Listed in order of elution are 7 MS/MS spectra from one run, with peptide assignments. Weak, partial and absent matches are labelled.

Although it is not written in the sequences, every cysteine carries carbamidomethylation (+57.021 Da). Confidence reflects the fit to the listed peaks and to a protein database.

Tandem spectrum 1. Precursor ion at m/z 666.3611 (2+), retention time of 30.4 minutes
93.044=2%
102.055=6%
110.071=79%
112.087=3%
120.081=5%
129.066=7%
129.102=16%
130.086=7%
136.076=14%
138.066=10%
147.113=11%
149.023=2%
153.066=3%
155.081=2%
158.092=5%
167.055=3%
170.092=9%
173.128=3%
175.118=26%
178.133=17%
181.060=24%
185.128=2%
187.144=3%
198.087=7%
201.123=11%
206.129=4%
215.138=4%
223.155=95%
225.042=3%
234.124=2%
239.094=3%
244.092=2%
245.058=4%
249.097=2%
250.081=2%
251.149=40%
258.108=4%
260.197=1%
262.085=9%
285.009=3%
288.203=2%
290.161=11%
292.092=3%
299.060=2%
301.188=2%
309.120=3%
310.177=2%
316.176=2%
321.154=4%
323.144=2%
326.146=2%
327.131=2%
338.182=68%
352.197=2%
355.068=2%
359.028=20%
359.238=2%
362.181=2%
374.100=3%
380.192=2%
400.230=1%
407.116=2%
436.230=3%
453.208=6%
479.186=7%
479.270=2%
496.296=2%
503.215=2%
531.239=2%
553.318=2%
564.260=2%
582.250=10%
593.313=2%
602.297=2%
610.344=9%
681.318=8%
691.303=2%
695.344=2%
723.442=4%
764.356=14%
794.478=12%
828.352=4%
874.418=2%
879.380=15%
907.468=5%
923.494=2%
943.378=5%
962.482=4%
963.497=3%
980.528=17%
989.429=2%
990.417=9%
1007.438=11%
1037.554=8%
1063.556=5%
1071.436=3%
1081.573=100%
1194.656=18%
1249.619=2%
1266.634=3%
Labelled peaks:
mz,ion
175.12,y1 +R
288.20,y2 +I
359.24,y3 +A
496.30,y4 +H
553.32,y5 +G
610.34,y6 +G
923.49,y9 +EAL
980.53,y10 +G
1081.57,y11 +T
1194.66,y12 +I
251.15,b2 +HI
352.20,b3 +T
158.09,y1-NH3
479.27,y4-NH3
593.31,y6-NH3
963.50,y10-NH3
1063.56,y11-H2O
223.16,a2
185.13,int AL
187.14,int IT-CO
215.14,int IT
258.11,int GEA
323.14,int GGHA
102.06,imm. E
110.07,imm. H
112.09,imm. R-NH3
Ranking:
  HITGEALGGHAIR: 99%
Likely interfering peptide: NM[Oxidation]QDM[Oxidation]VEDYR (2+, m/z 666.76): b2 262.09, y2 338.18, y3 453.21, y4 582.25, y5 681.32, y6 828.35, y7 943.38, y8 1071.44

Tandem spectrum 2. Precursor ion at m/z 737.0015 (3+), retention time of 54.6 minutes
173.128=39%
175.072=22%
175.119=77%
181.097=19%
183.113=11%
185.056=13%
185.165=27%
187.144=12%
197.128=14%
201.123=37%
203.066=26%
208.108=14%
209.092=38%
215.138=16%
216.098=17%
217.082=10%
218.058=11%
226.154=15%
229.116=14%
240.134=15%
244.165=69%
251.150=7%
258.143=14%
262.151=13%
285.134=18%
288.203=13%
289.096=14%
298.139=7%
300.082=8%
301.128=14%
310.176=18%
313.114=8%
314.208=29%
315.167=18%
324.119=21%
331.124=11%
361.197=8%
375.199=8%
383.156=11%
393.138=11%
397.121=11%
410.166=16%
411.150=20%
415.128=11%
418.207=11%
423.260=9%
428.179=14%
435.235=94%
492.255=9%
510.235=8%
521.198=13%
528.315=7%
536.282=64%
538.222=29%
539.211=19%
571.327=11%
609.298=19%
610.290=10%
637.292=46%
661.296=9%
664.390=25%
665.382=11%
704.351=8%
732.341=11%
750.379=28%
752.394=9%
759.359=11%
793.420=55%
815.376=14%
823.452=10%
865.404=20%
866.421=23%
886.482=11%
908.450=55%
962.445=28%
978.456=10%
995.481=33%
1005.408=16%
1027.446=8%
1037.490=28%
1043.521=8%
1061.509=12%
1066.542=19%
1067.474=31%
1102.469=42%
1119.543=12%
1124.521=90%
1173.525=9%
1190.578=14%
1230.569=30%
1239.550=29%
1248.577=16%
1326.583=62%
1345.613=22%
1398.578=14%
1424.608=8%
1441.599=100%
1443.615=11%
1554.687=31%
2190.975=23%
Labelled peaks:
mz,ion
175.12,y1 +R
435.24,y3 +PY
536.28,y4 +T
793.42,y6 +EK
908.45,y7 +D
1037.49,y8 +E
1124.52,y9 +S
1239.55,y10 +D
1326.58,y11 +S
1441.60,y12 +D
1554.69,y13 +I
428.18,b4
418.21,y3-NH3
208.11,b2-H2O
209.09,b2-NH3
324.12,b3-NH3
410.17,b4-H2O
411.15,b4-NH3
538.22,b5-H2O
539.21,b5-NH3
637.29,b6-H2O
750.38,b7-H2O
865.40,b8-H2O
175.07,int DS-CO
185.06,int DS-H2O
201.12,int ID-CO
203.07,int DS
216.10,int SQ
217.08,int SE
229.12,int ID
240.13,int EK-H2O
258.14,int EK
313.11,int DSQ-H2O
315.17,int SQV
331.12,int DSQ
Ranking:
  QPDSQVIDSDSEDEKTPYR: 99%

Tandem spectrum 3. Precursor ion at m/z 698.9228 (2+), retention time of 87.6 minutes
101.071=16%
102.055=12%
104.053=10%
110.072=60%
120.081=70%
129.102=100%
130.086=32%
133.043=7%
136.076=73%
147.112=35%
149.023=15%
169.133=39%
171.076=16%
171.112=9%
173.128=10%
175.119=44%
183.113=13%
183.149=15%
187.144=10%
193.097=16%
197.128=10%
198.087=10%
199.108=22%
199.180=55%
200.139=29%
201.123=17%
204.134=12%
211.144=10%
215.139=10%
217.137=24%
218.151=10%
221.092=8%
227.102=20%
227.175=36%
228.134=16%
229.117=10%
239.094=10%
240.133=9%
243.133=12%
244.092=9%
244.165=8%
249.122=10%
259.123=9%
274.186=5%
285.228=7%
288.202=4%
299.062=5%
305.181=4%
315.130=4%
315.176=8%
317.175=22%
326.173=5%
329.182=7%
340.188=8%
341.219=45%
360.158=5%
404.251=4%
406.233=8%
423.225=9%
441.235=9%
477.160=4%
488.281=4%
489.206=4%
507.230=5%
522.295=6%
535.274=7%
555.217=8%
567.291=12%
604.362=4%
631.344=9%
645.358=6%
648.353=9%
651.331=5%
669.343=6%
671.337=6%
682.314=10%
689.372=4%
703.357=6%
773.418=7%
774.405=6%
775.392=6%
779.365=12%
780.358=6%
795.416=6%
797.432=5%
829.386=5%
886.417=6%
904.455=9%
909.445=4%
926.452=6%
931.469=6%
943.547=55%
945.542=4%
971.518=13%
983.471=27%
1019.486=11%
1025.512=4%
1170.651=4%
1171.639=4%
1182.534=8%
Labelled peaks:
mz,ion
147.11,y1 +K
404.25,y3 +EK
604.36,y5 +TV
943.55,y8 +PLE
227.18,b2 +LI
341.22,b3 +N
129.10,y1-H2O
130.09,y1-NH3
199.18,a2
102.06,imm. E
Ranking:
  LINIPLETVEKK: 95%

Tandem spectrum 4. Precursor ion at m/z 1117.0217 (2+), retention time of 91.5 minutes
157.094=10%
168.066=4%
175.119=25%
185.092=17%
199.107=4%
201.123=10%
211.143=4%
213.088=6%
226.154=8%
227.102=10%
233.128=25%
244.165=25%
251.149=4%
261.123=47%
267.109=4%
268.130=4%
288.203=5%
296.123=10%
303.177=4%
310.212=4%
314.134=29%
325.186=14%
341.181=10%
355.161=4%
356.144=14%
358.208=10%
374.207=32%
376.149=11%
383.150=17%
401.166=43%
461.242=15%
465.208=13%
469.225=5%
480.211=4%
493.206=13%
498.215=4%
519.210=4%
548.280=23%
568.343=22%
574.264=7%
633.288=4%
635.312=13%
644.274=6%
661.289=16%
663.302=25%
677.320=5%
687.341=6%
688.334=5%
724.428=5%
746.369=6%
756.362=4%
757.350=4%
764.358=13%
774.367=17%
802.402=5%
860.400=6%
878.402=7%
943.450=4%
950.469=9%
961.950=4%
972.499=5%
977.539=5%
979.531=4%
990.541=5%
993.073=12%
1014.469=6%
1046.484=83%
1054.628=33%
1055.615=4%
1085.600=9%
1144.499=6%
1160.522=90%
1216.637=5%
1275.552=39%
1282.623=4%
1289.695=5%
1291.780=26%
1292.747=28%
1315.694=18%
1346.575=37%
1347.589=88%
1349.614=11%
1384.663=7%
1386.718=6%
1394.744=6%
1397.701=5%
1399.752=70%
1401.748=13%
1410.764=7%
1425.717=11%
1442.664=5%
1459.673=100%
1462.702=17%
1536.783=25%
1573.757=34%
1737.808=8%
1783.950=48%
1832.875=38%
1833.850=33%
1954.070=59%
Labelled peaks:
mz,ion
175.12,y1 +R
303.18,y2 +Q
461.24,y4 +GT
548.28,y5 +S
677.32,y6 +E
764.36,y7 +S
878.40,y8 +N
1046.48,y10 +PA
1160.52,y11 +N
1275.55,y12 +D
1346.58,y13 +A
1459.67,y14 +L
1832.88,y17 +PYI
185.09,b2 +SP
401.17,b4 +TD
498.22,b5 +P
661.29,b6 +Y
774.37,b7 +I
1442.66,y14-NH3
268.13,b3-H2O
383.15,b4-H2O
480.21,b5-H2O
756.36,b7-H2O
633.29,a6
746.37,a7
296.12,int PTD-H2O
314.13,int PTD
374.21,int PYI
376.15,int DPY
Ranking:
  SPTDPYILADNPANSESGTQR: 99%

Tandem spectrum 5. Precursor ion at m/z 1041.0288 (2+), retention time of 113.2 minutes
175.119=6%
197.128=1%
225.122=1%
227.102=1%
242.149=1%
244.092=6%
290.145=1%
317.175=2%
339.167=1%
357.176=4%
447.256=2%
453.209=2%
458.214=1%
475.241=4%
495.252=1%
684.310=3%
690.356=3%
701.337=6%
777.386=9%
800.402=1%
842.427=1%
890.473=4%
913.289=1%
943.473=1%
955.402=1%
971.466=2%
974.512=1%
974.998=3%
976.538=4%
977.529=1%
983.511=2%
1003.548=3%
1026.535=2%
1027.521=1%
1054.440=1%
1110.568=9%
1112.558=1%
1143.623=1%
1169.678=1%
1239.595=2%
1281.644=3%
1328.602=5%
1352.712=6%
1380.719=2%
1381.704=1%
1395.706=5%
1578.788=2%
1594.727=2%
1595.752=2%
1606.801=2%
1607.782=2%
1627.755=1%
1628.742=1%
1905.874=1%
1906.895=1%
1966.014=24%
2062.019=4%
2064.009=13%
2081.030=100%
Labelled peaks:
mz,ion
175.12,y1 +R
475.24,y3 +WN
701.34,y5 +PE
800.40,y6 +V
1110.57,y9 +PVN
1239.60,y10 +E
1395.71,y11 +R
1966.01,y16
983.51,y16 2+
244.09,b2 +DQ
357.18,b3 +L
842.43,b7
971.47,b8 +E
1281.64,b11 +PVN
1380.72,b12 +V
1606.80,b14 +PE
458.21,y3-NH3
684.31,y5-NH3
974.51,y16-H2O 2+
975.00,y16-NH3 2+
339.17,b3-H2O
1352.71,a12
2081.03,p
Ranking:
  DQLLSEREPVNVPEWNR: 99%

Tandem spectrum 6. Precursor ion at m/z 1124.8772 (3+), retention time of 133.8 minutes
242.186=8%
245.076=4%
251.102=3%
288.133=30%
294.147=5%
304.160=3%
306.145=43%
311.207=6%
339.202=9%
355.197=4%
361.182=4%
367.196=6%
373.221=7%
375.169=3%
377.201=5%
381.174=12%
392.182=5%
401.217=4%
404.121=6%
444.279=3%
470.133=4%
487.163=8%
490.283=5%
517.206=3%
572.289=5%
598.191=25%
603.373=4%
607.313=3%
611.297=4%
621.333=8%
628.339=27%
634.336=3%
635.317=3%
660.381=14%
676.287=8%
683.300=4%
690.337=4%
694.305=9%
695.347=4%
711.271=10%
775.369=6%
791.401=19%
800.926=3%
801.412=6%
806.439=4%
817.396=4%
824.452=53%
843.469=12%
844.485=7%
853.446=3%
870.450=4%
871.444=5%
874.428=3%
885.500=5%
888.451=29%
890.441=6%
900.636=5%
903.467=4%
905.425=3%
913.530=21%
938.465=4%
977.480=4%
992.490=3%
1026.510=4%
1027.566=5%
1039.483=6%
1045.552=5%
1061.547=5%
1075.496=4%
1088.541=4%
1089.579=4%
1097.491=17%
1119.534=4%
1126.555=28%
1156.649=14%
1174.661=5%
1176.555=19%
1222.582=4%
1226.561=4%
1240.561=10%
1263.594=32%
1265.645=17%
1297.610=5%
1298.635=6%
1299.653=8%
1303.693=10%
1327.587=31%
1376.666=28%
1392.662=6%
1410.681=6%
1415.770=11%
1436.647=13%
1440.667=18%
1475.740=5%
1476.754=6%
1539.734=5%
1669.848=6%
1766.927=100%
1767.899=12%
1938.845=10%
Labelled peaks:
mz,ion
294.15,y2 +M[Oxidation]K
791.40,y7
888.45,y8 +P
306.15,b3 +AFS
1045.55,b10
444.28,y4-CH4SO
824.45,y8-CH4SO
870.45,y8-H2O
1327.59,y24-H2O 2+
288.13,b3-H2O
401.22,b4-H2O
621.33,b12-H2O 2+
Ranking:
  AFSLKPGAICTIWSQDAEGNSHNPPADLTM[Oxidation]K: 60%
  none of these: 40%

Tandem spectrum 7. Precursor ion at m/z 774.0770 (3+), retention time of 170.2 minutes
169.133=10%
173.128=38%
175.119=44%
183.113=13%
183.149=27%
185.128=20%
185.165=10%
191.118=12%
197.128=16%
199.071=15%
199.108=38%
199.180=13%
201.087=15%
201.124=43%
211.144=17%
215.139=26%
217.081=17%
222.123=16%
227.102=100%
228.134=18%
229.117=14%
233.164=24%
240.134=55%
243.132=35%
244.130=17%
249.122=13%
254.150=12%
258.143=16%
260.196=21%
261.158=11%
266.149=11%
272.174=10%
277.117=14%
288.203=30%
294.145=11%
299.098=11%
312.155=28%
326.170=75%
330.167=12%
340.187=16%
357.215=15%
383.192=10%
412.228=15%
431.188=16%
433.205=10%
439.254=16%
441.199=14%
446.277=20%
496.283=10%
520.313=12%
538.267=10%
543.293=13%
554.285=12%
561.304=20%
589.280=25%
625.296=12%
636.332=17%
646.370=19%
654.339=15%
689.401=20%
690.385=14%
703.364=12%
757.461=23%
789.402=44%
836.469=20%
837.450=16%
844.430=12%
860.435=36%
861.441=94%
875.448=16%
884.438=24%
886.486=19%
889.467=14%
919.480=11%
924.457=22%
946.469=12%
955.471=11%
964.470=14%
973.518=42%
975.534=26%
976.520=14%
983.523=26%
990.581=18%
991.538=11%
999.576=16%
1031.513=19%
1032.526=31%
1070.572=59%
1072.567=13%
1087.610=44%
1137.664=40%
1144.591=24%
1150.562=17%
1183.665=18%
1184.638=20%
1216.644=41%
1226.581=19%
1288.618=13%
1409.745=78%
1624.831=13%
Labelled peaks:
mz,ion
260.20,y2 +LK
446.28,y3 +W
561.30,y4 +D
689.40,y5 +K
836.47,y6 +F
983.52,y7 +F
1070.57,y8 +S
1183.67,y9 +L
1409.75,y11 +PE
1624.83,y13 +NT
258.14,b2 +EK
543.29,y4-H2O
240.13,b2-H2O
340.19,b6-NH3 2+
Ranking:
  EKPEVLNTPELSFFKDWLK: 99%

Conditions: Species of origin: Schistosoma mansoni. Sample details: material: male head; time: adult, 45 days after mouse infection; sex: male. Protease used: trypsin.